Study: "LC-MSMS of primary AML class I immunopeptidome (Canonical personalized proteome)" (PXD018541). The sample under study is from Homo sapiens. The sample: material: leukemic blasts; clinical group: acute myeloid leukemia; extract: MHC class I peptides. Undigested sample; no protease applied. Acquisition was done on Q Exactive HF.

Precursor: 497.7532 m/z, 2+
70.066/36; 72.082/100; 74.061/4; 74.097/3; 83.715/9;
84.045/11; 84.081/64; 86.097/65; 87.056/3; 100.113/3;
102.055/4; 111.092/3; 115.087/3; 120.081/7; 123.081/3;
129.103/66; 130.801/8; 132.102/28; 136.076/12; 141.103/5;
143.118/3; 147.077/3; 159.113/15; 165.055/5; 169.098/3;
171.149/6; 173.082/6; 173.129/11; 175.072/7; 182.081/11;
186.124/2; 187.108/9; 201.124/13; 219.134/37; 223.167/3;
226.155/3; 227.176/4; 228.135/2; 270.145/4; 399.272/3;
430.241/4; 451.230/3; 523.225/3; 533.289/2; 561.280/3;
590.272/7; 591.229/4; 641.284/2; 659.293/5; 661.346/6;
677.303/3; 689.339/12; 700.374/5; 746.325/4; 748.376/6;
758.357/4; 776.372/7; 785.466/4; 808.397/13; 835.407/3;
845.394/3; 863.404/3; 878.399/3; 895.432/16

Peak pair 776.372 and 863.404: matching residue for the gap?
The spacing comes out at 87.032. That corresponds to serine (S), residue mass 87.032.

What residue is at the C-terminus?
It is leucine or isoleucine (L/I).

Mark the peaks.
132.102 is y1+, 219.134 is y2+, 808.397 is y7+, 895.432 is y8+, 187.108 is b2+, 430.241 is b4+, 561.280 is b5+, 689.339 is b6+, 776.372 is b7+, 863.404 is b8+, 201.124 is y2-H2O+, 878.399 is y8-NH3+, 169.098 is b2-H2O+, 758.357 is b7-H2O+, 845.394 is b8-H2O+, 159.113 is a2+, 533.289 is a5+, 661.346 is a6+, 748.376 is a7+, 835.407 is a8+, 147.077 is internal SS-CO, 175.072 is internal SS, 72.082 is Imm-V, 84.045 is Imm-Q-NH3, 86.097 is Imm-L/I

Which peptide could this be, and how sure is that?
VSSRMQSSI, high, 99%

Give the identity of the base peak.
It is Imm-V at m/z 72.082: the immonium ion of valine.

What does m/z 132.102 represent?
For m/z 132.102, the assignment is y1+: the last residue (I), charge 1+.

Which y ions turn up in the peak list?
y1, y2, y7 and y8.